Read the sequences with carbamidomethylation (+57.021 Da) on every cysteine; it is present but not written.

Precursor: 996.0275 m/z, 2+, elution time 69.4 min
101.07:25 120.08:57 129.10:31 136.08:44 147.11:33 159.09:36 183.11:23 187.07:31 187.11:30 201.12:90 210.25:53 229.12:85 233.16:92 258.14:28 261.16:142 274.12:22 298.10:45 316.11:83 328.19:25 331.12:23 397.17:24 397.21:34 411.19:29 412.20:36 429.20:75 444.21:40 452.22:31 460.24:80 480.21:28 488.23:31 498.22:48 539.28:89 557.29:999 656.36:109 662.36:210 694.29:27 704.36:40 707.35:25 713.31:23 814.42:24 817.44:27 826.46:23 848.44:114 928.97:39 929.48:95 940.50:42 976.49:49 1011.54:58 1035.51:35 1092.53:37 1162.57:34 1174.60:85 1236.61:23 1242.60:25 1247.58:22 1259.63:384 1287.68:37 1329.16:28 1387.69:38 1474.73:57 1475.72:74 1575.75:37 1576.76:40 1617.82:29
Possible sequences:
- FLLSDQLYANAVVPPSEK	99%
Modifications: none; Theoretical neutral mass: 1990.0411 Da; Error: -0.3 ppm; Share of listed intensity explained: 51%; Bond coverage: 11 of 17; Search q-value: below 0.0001; Source protein: Prefoldin subunit 3 (LOC116286305, A0A6P8H7D5); Location: 112-129
Peak annotations:
101.07 → immonium Q
120.08 → immonium F
129.10 → y1-H2O
136.08 → immonium Y
147.11 → y1
183.11 → internal LS-H2O
201.12 → internal LS
233.16 → a2
258.14 → y2-H2O
261.16 → b2
331.12 → internal SDQ
411.19 → internal PPSE
444.21 → internal LSDQ
460.24 → y4
539.28 → y5-H2O
557.29 → y5
656.36 → y6
704.36 → b6
817.44 → b7
826.46 → y8
940.50 → y9
1011.54 → y10
1174.60 → y11
1287.68 → y12
1617.82 → y15

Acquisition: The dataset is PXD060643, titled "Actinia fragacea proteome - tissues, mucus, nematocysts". The sample originates from Actinia fragacea. Sample conditions: material: nematocysts; extract: SDT buffer protein extract, trypsin digest. The digest was prepared with trypsin. The instrument was Q Exactive HF.